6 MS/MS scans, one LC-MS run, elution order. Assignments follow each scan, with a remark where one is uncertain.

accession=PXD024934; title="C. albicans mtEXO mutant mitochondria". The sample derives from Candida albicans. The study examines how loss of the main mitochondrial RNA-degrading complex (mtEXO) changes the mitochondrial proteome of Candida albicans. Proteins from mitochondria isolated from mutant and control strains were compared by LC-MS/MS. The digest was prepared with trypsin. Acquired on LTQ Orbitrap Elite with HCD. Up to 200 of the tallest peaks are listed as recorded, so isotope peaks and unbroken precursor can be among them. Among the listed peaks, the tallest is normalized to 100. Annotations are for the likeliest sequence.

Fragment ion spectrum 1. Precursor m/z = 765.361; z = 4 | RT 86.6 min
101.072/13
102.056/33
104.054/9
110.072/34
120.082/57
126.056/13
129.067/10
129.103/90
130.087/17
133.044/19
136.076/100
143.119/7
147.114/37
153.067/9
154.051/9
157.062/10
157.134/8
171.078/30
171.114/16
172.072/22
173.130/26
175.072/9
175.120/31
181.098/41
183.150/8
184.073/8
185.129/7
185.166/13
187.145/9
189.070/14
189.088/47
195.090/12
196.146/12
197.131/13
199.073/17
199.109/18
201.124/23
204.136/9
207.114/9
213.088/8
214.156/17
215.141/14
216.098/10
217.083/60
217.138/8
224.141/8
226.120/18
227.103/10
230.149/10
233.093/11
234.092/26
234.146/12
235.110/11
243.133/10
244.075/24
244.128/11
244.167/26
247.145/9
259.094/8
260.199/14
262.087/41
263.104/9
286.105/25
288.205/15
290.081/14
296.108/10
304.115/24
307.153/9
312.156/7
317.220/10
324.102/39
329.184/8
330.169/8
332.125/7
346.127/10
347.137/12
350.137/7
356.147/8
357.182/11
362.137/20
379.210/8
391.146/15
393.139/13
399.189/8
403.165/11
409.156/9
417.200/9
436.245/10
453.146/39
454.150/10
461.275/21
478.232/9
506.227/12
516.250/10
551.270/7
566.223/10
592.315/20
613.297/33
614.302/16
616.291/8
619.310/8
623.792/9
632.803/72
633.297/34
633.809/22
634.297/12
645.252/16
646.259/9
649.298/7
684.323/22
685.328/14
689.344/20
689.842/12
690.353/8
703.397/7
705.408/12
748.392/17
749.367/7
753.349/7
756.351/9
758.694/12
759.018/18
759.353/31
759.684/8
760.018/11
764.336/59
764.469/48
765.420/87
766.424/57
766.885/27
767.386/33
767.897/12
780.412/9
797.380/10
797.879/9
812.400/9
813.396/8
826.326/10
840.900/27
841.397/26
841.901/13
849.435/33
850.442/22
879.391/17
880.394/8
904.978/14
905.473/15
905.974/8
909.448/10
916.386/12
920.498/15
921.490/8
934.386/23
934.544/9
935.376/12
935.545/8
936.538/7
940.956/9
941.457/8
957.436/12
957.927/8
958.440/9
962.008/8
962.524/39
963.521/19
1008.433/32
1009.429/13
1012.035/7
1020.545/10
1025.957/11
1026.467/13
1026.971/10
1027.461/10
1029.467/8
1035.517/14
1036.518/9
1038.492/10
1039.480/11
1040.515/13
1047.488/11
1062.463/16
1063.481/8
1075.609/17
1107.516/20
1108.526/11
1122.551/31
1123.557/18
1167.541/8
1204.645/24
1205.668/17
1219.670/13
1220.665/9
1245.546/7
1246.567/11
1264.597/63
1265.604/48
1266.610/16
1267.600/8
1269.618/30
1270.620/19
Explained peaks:
y1: 147.114
y4: 436.245
y5: 551.270
y7: 780.412
y8: 909.448
y9: 1038.492
y10: 1167.541
y11: 1264.597
y11^2+: 632.803
y12^2+: 689.344
y14^2+: 797.380
y15^2+: 840.900
y17^2+: 940.956
b2: 217.083
b3: 346.127
b9: 1047.488
y1-H2O: 129.103
y1-NH3: 130.087
y2-H2O: 230.149
y11-H2O^2+: 623.792
b2-H2O: 199.073
b8-H2O: 916.386
b11-H2O: 1245.546
a2: 189.088
imm(E): 102.056
y12^2+ isotope: 689.842
y14^2+ isotope: 797.879
y15^2+ isotope: 841.397
y15^2+ 2nd isotope: 841.901
y17^2+ isotope: 941.457
y11 isotope: 1265.604
y11 2nd isotope: 1266.610
Hits:
1) SEEETKETIESLSSELPEEETKDTSTK via the M+2 peak (prob. 0.90)
Formula: C125H206N30O58; Taxon: Candida albicans; Neutral mass: 3057.415 Da (M+2 peak); Residues the ladder does not order: S1-E2, E4-I9, S11-L12, S14-E15, T21-K22, T24-T26

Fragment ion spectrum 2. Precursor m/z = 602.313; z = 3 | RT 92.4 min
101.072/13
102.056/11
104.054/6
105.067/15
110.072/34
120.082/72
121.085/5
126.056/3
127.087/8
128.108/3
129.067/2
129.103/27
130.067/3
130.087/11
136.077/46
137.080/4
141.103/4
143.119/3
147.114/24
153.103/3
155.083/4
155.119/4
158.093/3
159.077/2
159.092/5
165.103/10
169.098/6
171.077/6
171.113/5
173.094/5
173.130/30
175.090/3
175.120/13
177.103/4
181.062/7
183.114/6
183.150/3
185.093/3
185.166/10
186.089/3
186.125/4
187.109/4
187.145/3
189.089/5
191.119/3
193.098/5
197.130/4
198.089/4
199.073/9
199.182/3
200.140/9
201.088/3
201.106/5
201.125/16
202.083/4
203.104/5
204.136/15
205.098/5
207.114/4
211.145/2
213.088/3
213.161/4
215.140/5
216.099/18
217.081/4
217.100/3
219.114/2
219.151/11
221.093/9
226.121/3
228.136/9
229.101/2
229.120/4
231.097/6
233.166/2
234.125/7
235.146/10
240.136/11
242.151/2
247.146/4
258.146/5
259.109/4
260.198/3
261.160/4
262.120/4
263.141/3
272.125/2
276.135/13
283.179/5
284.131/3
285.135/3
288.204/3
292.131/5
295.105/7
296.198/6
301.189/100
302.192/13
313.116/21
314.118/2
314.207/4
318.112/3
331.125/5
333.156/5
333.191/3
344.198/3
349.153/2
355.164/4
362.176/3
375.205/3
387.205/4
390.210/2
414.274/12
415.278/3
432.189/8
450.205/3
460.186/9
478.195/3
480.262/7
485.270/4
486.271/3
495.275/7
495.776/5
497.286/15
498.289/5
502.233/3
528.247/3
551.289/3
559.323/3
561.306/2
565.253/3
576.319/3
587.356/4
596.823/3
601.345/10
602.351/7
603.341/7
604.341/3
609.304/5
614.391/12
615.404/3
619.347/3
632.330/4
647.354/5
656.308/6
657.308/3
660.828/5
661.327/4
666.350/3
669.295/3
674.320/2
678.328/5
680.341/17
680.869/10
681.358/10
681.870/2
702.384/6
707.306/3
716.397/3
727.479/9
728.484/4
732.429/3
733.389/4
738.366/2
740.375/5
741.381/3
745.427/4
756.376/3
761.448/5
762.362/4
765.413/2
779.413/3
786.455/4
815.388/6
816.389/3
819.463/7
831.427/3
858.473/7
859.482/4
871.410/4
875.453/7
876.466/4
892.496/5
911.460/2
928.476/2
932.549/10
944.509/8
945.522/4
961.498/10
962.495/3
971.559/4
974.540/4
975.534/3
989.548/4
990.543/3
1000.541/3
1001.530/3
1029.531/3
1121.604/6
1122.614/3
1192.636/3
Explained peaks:
y1: 175.120
y3: 390.210
y5: 647.354
y6: 762.362
y7: 875.453
y8: 974.540
y9: 1121.604
y9^2+: 561.306
y10: 1192.636
y10^2+: 596.823
y11^2+: 632.330
y12^2+: 680.869
b2: 216.099
y1-NH3: 158.093
y4-NH3: 502.233
b2-H2O: 198.089
b2-NH3: 199.073
b9-H2O: 911.460
a3: 301.189
int(PAA): 240.136
int(DPAA): 355.164
int(PAAF): 387.205
int(PAAFV): 486.271
imm(Q): 101.072
imm(E): 102.056
imm(F): 120.082
imm(F) isotope: 121.085
b2 isotope: 217.100
a3 isotope: 302.192
y9 isotope: 1122.614
Hits:
1) SQIDPAAFVLDKETNR via the M+1 peak (prob. 0.80)
2) GSLNLGYATLHLDSSEK (prob. 0.05)
3) another sequence or form (prob. 0.15)
Neutral mass: 1803.917 Da (M+1 peak)

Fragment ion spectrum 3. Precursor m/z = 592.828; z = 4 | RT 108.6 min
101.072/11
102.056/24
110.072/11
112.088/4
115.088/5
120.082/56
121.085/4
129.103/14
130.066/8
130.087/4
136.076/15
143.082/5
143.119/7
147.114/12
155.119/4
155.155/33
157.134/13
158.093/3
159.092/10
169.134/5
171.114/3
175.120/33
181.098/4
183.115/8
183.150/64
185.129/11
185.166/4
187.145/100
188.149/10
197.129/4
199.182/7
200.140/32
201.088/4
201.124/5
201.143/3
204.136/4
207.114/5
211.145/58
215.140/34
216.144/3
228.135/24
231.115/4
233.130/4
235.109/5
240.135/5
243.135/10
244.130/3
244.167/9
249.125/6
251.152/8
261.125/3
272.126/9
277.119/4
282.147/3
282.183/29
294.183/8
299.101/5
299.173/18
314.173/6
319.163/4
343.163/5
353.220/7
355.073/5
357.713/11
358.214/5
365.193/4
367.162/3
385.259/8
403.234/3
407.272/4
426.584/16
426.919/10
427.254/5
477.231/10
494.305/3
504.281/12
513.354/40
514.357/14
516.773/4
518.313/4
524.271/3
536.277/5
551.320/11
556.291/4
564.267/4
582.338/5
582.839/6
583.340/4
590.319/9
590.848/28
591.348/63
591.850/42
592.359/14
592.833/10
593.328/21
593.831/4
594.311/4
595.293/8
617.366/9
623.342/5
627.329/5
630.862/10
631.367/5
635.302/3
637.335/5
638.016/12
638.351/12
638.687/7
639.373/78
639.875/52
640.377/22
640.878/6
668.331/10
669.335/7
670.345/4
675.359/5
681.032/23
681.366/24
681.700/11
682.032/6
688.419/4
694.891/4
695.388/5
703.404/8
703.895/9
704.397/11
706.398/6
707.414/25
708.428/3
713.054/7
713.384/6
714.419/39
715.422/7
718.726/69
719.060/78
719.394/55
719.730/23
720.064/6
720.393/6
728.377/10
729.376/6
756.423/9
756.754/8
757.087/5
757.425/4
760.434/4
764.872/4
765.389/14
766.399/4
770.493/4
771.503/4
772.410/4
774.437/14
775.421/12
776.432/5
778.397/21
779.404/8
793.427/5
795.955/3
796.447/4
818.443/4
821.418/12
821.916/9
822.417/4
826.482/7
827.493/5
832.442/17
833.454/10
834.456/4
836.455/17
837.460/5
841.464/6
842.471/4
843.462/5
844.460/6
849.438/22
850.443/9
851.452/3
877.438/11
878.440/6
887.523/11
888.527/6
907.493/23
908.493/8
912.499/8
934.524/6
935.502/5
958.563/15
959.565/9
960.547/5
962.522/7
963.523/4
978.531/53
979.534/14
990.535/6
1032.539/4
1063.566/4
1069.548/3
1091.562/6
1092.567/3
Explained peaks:
y1: 175.120
y3: 385.259
y4: 513.354
y7: 826.482
y10^2+: 590.848
y11^2+: 639.373
y11^3+: 426.584
y12^2+: 703.895
y13^2+: 760.434
y14^2+: 795.955
y18^3+: 681.032
y19^3+: 718.726
y20^3+: 756.423
b2: 215.140
b7: 778.397
b8: 849.438
b9: 962.522
b10: 1091.562
y1-NH3: 158.093
y10-NH3^2+: 582.338
y11-NH3^2+: 630.862
y12-H2O^2+: 694.891
y12-NH3^2+: 695.388
y15-H2O^2+: 844.460
b2-H2O: 197.129
b19-NH3^2+: 1032.539
a2: 187.145
a9: 934.524
a10: 1063.566
prec^4+: 592.833
int(AIE): 314.173
imm(E): 102.056
imm(R-NH3): 112.088
a2 isotope: 188.149
b2 isotope: 216.144
y11^3+ isotope: 426.919
y11^3+ 2nd isotope: 427.254
y4 isotope: 514.357
y10-NH3^2+ isotope: 582.839
y10-NH3^2+ 2nd isotope: 583.340
y11-NH3^2+ isotope: 631.367
y11^2+ isotope: 639.875
y11^2+ 2nd isotope: 640.377
y11^2+ 3rd isotope: 640.878
y18^3+ isotope: 681.366
y18^3+ 2nd isotope: 681.700
y18^3+ 3rd isotope: 682.032
y12^2+ isotope: 704.397
y19^3+ isotope: 719.060
y19^3+ 2nd isotope: 719.394
y19^3+ 3rd isotope: 719.730
y20^3+ isotope: 756.754
y20^3+ 2nd isotope: 757.087
y20^3+ 3rd isotope: 757.425
b7 isotope: 779.404
b8 isotope: 850.443
b8 2nd isotope: 851.452
b9 isotope: 963.523
b10 isotope: 1092.567
Hits:
1) TLLEAIDAIEPPTRPTDKPLR with a sodium ion in place of a proton (+21.982 Da); the site is not settled (prob. 0.90)
Taxon: Candida albicans; Neutral mass: 2367.283 Da

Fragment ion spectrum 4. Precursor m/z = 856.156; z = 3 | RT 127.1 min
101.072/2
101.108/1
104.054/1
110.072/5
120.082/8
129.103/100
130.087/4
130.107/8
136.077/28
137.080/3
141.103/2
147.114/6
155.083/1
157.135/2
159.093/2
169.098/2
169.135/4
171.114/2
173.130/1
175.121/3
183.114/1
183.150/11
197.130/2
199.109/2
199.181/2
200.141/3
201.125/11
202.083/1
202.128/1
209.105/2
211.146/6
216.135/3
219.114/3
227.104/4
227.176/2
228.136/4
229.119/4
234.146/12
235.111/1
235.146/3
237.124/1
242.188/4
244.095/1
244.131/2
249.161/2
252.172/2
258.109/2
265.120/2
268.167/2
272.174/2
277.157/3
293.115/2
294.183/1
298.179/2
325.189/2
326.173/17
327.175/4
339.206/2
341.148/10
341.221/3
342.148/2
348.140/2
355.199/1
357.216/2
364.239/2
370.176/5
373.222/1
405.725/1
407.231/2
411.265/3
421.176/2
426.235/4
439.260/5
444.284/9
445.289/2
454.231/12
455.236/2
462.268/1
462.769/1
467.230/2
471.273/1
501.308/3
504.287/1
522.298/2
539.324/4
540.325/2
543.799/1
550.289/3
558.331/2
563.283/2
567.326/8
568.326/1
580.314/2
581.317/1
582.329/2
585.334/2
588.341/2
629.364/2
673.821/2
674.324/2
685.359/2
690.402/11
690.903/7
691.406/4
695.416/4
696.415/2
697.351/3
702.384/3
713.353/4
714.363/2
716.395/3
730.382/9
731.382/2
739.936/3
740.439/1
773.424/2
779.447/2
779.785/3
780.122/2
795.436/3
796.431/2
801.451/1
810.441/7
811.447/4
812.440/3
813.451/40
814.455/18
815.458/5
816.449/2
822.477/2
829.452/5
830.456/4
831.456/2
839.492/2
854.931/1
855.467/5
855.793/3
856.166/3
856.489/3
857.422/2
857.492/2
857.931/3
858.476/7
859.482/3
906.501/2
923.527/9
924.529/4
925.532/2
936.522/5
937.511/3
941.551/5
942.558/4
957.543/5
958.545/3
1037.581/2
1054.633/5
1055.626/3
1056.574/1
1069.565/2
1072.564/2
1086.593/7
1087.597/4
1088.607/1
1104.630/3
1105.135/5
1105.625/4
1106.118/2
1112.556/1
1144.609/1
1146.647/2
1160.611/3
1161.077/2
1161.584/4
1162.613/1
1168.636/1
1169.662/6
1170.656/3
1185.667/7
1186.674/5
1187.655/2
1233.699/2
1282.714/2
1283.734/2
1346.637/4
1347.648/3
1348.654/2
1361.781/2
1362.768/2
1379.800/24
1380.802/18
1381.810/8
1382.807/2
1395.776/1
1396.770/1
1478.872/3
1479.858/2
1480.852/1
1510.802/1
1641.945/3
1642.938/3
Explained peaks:
y1: 147.114
y2: 234.146
y4: 444.284
y5: 558.331
y6: 629.364
y7: 716.395
y8: 813.451
y8^2+: 407.231
y9: 941.551
y9^2+: 471.273
y10: 1054.633
y11: 1169.662
y11^2+: 585.334
y13: 1379.800
y13^2+: 690.402
y14: 1478.872
y14^2+: 739.936
y15: 1641.945
y20^2+: 1104.630
y21^3+: 779.447
b2: 229.119
b3: 357.216
b6: 697.351
b7: 810.441
b7^2+: 405.725
b8: 923.527
b8^2+: 462.268
b9: 1086.593
b9^2+: 543.799
b10: 1185.667
b11: 1282.714
y1-H2O: 129.103
y1-NH3: 130.087
y2-H2O: 216.135
y8-H2O: 795.436
y13-H2O: 1361.781
y13-NH3: 1362.768
b3-H2O: 339.206
b8-NH3: 906.501
b9-NH3: 1069.565
b10-NH3: 1168.636
a2: 201.125
int(PIS): 298.179
int(NPI): 325.189
int(PID): 326.173
int(PEN): 341.148
int(NLL): 341.221
int(KPE): 355.199
int(PSAN): 370.176
int(PIDL): 439.260
int(PENL): 454.231
int(PSANP): 467.230
int(NLLY): 504.287
int(PSANPI): 580.314
int(PENLLY): 730.382
imm(K): 101.108
imm(Y): 136.077
y1-H2O isotope: 130.107
imm(Y) isotope: 137.080
a2 isotope: 202.128
int(PID) isotope: 327.175
int(PEN) isotope: 342.148
y4 isotope: 445.289
int(PENL) isotope: 455.236
b8^2+ isotope: 462.769
int(PSANPI) isotope: 581.317
y13^2+ isotope: 690.903
y13^2+ 2nd isotope: 691.406
int(PENLLY) isotope: 731.382
y14^2+ isotope: 740.439
y21^3+ isotope: 779.785
y21^3+ 2nd isotope: 780.122
b7 isotope: 811.447
y8 isotope: 814.455
y8 2nd isotope: 815.458
b8 isotope: 924.529
b8 2nd isotope: 925.532
y9 isotope: 942.558
b9 isotope: 1087.597
b9 2nd isotope: 1088.607
y20^2+ isotope: 1105.135
y11 isotope: 1170.656
b10 isotope: 1186.674
y13 isotope: 1380.802
y13 2nd isotope: 1381.810
y13 3rd isotope: 1382.807
y15 isotope: 1642.938
Hits:
1) DIKPENLLYVPIDLKPSANPISK via the M+2 peak (prob. 0.99)
Formula: C118H194N28O35; Taxon: Candida albicans; Neutral mass: 2565.446 Da (M+2 peak); Residues the ladder does not order: D1-I2, P4-N6, P20-I21

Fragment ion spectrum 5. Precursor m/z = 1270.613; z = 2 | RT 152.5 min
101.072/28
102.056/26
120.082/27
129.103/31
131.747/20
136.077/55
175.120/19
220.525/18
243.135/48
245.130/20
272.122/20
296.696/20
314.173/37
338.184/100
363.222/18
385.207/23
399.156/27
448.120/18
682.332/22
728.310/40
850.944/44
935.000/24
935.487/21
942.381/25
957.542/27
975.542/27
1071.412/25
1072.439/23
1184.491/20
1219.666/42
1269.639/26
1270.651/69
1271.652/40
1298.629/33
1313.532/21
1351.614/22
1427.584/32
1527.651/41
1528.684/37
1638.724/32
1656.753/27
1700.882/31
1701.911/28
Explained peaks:
y1: 175.120
y2: 338.184
y8: 942.381
y9: 1071.412
y10: 1184.491
y11: 1313.532
y13: 1527.651
b2: 243.135
b3: 314.173
b4: 385.207
y14-NH3: 1638.724
b7-H2O: 682.332
int(EAA): 272.122
imm(Q): 101.072
imm(E): 102.056
imm(Y): 136.077
Hits:
1) IEAALSDALQTLEIEESSADDYR via the M+1 peak (prob. 0.90)
Formula: C107H171N27O44; Taxon: Candida albicans; Neutral mass: 2539.211 Da (M+1 peak); Residues the ladder does not order: I1-E2, L5-Q10, T11-L12, E16-D21

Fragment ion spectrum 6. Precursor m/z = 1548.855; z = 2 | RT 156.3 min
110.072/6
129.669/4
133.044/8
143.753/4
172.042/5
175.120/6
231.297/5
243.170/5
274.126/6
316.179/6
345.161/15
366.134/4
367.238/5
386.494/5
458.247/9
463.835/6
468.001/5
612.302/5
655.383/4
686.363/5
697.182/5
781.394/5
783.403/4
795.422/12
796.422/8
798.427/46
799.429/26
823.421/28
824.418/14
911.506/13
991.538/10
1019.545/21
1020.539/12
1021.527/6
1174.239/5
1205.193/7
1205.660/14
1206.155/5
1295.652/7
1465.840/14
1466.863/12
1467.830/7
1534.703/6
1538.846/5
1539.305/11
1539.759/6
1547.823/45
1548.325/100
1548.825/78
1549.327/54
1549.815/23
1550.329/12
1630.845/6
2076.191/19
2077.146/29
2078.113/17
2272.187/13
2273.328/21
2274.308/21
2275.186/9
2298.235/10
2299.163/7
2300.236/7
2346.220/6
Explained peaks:
y1: 175.120
y7: 798.427
y8: 911.506
y13: 1465.840
b3: 345.161
b4: 458.247
b6: 686.363
b7: 823.421
b9: 1019.545
y7-NH3: 781.394
a7: 795.422
prec-H2O^2+: 1538.846
imm(H): 110.072
imm(C(cam)): 133.044
a7 isotope: 796.422
y7 isotope: 799.429
b7 isotope: 824.418
Hits:
1) AIC[Carbamidomethyl]ILDHPVPGVELDSLQLIIPQNQVGR via the M+2 peak (prob. 0.75)
2) AIC[Carbamidomethyl]ILDHPVPGVELDSLQ[Deamidated]LIIPQNQVGR via the M+1 peak (prob. 0.15)
Taxon: Candida albicans; Neutral mass: 3095.695 Da (M+2 peak)